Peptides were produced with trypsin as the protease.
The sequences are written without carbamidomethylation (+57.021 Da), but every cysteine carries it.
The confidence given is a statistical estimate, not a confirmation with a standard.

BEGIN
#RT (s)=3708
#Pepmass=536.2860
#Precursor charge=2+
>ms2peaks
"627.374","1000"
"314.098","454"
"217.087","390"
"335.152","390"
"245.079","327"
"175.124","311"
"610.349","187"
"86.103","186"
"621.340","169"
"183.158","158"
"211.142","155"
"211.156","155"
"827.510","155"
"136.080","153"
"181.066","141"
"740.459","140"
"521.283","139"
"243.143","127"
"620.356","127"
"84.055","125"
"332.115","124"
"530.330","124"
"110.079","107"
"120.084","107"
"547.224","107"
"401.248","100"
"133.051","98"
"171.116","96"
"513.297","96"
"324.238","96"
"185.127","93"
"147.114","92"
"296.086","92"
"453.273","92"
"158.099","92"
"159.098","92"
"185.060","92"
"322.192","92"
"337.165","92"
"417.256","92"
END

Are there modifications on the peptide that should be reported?
The answer is no.

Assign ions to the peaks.
175.124 y1
417.256 y3
530.330 y4
627.374 y5
740.459 y6
827.510 y7
245.079 b2
332.115 b3
158.099 y1-NH3
513.297 y4-NH3
610.349 y5-NH3
314.098 b3-H2O
217.087 a2
324.238 LPL internal
453.273 PLLE internal

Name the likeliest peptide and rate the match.
DESLPLLER, almost certain